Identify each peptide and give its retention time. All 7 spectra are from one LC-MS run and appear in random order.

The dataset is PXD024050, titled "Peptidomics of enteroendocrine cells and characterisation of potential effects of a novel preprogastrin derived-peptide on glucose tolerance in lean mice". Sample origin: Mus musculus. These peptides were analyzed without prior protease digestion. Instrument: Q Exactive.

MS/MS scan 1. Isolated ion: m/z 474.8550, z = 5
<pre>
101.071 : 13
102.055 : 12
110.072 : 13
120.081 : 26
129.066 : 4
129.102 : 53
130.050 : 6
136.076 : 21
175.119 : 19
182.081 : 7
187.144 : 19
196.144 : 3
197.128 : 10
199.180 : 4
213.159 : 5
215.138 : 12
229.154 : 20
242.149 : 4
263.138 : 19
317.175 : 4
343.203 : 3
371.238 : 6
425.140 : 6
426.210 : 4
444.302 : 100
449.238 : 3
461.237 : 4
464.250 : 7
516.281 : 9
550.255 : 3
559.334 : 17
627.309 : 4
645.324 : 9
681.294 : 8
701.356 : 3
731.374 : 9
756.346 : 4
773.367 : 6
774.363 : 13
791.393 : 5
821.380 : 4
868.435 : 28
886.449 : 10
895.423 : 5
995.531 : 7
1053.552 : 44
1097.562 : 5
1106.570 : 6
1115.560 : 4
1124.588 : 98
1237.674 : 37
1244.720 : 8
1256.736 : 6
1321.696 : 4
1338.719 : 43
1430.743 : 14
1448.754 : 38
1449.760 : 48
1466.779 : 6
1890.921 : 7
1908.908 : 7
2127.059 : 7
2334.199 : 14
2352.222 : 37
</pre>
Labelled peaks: 175.12 = y1+; 444.30 = y3+; 559.33 = y4+; 731.37 = y6+; 868.44 = y7+; 1053.55 = y9+; 1124.59 = y10+; 1237.67 = y11+; 1338.72 = y12+; 1466.78 = y13+; 242.15 = b2+; 791.39 = b6+; 426.21 = y7-NH3++; 1106.57 = y10-H2O+; 1321.70 = y12-NH3+; 1448.75 = y13-H2O+; 1449.76 = y13-NH3+; 516.28 = b4-NH3+; 645.32 = b5-NH3+; 774.36 = b6-NH3+; 1115.56 = b9-H2O+; 101.07 = a1+; 129.07 = int. AG; 187.14 = int. TL-CO; 197.13 = int. TL-H2O; 215.14 = int. TL; 425.14 = int. HGDD; 102.06 = E immonium; 110.07 = H immonium; 136.08 = Y immonium
Sequence: QIKYEELQTLAGKHGDDLRR [very high]
Recorded at 67.4 min

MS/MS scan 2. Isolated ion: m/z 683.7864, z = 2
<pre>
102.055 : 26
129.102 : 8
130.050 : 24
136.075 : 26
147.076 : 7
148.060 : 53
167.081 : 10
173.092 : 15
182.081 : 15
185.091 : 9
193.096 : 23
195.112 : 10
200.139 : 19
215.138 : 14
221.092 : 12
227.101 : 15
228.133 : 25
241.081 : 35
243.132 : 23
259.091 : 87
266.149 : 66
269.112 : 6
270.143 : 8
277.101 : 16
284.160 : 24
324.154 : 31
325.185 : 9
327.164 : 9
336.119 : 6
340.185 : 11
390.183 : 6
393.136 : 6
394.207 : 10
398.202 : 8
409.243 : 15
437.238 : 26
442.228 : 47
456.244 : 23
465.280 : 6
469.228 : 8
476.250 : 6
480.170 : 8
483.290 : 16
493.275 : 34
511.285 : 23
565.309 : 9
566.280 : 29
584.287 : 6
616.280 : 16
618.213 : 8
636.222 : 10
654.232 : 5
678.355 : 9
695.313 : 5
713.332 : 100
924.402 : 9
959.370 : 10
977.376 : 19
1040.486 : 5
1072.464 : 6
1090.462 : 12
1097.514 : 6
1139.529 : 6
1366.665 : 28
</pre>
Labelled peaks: 148.06 = y1+; 277.10 = y2+; 390.18 = y3+; 616.28 = y5+; 713.33 = y6+; 221.09 = b2+; 393.14 = b4+; 480.17 = b5+; 654.23 = b7+; 977.38 = b10+; 1090.46 = b11+; 130.05 = y1-H2O+; 259.09 = y2-H2O+; 695.31 = y6-H2O+; 636.22 = b7-H2O+; 959.37 = b10-H2O+; 193.10 = a2+; 324.15 = int. PPE; 336.12 = int. YGD; 340.19 = int. PEI; 437.24 = int. PPEI; 469.23 = int. PEIE; 566.28 = int. PPEIE; 102.06 = E immonium; 136.08 = Y immonium
Sequence: GYGDSSSPPEIEE [very high]
Recorded at 43.0 min

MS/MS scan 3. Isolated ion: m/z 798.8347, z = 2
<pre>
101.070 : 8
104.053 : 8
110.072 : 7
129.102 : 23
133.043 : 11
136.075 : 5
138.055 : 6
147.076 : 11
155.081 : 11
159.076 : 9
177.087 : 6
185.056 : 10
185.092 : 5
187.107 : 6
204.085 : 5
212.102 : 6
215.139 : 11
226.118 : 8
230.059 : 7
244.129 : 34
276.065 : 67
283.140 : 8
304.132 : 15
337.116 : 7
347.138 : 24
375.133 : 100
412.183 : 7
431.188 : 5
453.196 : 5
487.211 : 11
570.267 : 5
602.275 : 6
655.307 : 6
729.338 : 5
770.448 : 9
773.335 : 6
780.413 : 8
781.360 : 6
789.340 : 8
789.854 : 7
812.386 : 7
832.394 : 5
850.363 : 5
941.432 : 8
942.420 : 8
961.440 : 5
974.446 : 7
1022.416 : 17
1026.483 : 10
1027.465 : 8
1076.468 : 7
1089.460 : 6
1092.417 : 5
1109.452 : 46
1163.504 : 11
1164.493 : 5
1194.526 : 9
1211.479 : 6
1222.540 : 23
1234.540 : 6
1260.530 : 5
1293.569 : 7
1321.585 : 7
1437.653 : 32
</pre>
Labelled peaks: 177.09 = y2+; 337.12 = y3+; 850.36 = y8+; 1022.42 = y10+; 1109.45 = y11+; 1222.54 = y12+; 1321.59 = y13+; 276.07 = b2+; 375.13 = b3+; 974.45 = b9+; 1260.53 = b12+; 159.08 = y2-H2O+; 1092.42 = y11-NH3+; 133.04 = a1+; 347.14 = a3+; 244.13 = int. DK
Sequence: C[+57.0215]DVISGDKVDGNC[+57.0215]TG [very high]
Recorded at 36.6 min

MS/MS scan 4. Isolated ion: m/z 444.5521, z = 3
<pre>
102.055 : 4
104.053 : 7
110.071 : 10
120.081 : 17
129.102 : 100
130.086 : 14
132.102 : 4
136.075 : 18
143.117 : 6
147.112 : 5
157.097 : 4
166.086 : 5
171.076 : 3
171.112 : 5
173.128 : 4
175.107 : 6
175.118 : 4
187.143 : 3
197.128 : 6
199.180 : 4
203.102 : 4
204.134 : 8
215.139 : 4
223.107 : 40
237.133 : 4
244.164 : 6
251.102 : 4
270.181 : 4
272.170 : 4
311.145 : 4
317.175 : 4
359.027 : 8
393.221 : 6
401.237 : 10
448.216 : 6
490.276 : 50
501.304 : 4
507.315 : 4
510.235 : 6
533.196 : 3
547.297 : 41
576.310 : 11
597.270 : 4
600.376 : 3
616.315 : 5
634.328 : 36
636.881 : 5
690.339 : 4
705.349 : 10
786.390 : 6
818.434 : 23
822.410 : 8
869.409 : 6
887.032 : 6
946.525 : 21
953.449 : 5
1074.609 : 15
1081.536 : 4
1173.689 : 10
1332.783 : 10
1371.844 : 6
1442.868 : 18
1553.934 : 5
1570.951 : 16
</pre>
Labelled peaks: 166.09 = y1+; 393.22 = y3+; 490.28 = y4+; 547.30 = y5+; 634.33 = y6+; 822.41 = y8+; 953.45 = y9+; 1081.54 = y10+; 251.10 = b2+; 510.24 = b4+; 597.27 = b5+; 616.32 = y6-H2O+; 223.11 = a2+; 104.05 = M immonium; 120.08 = F immonium; 136.08 = Y immonium
Sequence: SYKMSTSGPRAF [very high]
Recorded at 61.7 min

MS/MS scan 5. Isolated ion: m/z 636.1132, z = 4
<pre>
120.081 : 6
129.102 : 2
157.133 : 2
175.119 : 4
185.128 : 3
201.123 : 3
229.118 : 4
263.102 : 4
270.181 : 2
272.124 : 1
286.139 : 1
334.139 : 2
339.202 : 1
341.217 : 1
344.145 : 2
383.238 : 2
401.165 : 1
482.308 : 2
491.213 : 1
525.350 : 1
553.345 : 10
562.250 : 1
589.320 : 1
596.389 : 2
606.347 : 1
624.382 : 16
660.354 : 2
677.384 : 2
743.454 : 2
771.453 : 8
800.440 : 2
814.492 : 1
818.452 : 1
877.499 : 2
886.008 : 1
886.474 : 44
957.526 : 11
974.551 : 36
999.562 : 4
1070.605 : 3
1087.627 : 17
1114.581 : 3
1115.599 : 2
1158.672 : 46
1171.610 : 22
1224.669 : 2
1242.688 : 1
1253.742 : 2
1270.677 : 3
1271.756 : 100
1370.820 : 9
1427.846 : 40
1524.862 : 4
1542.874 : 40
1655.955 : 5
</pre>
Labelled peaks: 175.12 = y1+; 606.35 = y5+; 677.38 = y6+; 877.50 = y8+; 974.55 = y9+; 1087.63 = y10+; 1158.67 = y11+; 1271.76 = y12+; 1370.82 = y13+; 1427.85 = y14+; 1542.87 = y15+; 1655.96 = y16+; 383.24 = b3+; 482.31 = b4+; 553.35 = b5+; 624.38 = b6+; 771.45 = b7+; 886.47 = b8+; 999.56 = b9+; 1114.58 = b10+; 1171.61 = b11+; 1270.68 = b12+; 589.32 = y5-NH3+; 660.35 = y6-NH3+; 957.53 = y9-NH3+; 1070.61 = y10-NH3+; 1253.74 = y12-H2O+; 1524.86 = y15-H2O+; 525.35 = a5+; 596.39 = a6+; 743.45 = a7+; 1242.69 = a12+; 157.13 = int. LA-CO; 185.13 = int. LA; 201.12 = int. SI; 229.12 = int. DL; 263.10 = int. FD; 270.18 = int. GVL; 272.12 = int. DGV; 286.14 = int. LDG; 334.14 = int. AFD; 341.22 = int. GVLA; 344.15 = int. DLD; 401.17 = int. DLDG; 491.21 = int. FDLD; 120.08 = F immonium
Sequence: [+42.0106]-ALRVAAFDLDGVLALPSIAGAFRR [very high]
Recorded at 90.3 min

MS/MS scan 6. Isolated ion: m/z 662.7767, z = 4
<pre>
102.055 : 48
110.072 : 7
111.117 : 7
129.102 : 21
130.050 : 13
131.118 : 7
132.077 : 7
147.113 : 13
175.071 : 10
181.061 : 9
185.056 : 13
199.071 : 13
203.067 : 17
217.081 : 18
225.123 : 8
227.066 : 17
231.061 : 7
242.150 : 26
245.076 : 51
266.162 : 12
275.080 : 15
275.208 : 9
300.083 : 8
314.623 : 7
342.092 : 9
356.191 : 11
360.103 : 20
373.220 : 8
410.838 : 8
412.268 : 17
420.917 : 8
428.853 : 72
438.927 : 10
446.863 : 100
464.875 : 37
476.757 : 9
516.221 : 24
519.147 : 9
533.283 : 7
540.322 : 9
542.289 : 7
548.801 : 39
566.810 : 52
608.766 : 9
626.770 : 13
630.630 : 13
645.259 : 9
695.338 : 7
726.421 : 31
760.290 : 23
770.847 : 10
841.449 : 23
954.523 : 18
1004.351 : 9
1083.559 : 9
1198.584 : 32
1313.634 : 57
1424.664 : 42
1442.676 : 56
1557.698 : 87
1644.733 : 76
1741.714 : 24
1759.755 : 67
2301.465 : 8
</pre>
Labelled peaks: 147.11 = y1+; 275.21 = y2+; 412.27 = y3+; 540.32 = y4+; 726.42 = y6+; 841.45 = y7+; 954.52 = y8+; 1083.56 = y9+; 542.29 = y9++; 1198.58 = y10+; 1313.63 = y11+; 1442.68 = y12+; 1557.70 = y13+; 1644.73 = y14+; 1759.76 = y15+; 242.15 = b2+; 356.19 = b3+; 516.22 = b4+; 645.26 = b5+; 760.29 = b6+; 1004.35 = b8+; 129.10 = y1-H2O+; 533.28 = y9-H2O++; 1424.66 = y12-H2O+; 770.85 = y13-NH3++; 225.12 = b2-NH3+; 175.07 = int. DS-CO; 185.06 = int. DS-H2O; 203.07 = int. DS; 217.08 = int. ED-CO; 227.07 = int. ED-H2O; 231.06 = int. DD; 245.08 = int. ED; 266.16 = int. HK; 275.08 = int. NC[+57.0215]; 342.09 = int. DED-H2O; 360.10 = int. DED; 519.15 = int. NC[+57.0215]ED; 102.06 = E immonium; 110.07 = H immonium
Sequence: LQNC[+57.0215]EDEDSDEDDELDSVQHKK [very high]
Recorded at 31.3 min

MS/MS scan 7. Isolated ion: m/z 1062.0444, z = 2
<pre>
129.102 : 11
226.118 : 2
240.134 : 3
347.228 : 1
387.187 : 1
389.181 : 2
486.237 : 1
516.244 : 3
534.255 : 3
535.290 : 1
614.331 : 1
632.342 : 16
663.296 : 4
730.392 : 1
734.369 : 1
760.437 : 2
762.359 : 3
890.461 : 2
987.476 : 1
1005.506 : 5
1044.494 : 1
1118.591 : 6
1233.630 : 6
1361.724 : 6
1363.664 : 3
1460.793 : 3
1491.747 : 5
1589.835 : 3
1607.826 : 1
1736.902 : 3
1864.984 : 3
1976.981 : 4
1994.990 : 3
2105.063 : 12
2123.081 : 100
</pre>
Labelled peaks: 347.23 = y3+; 535.29 = y5+; 632.34 = y6+; 760.44 = y7+; 1233.63 = y11+; 1361.72 = y12+; 1460.79 = y13+; 1589.84 = y14+; 1736.90 = y15+; 1864.98 = y16+; 387.19 = b3+; 534.26 = b4+; 663.30 = b5+; 762.36 = b6+; 890.46 = b7+; 1363.66 = b11+; 1491.75 = b12+; 1976.98 = b17+; 129.10 = y1-H2O+; 614.33 = y6-H2O+; 516.24 = b4-H2O+; 987.48 = b8-H2O+; 734.37 = a6+; 2123.08 = precursor+; 486.24 = int. PGMSL
Sequence: [+42.0106]-SEKFEVKDLNMKPGMSLK [very high]
Recorded at 68.1 min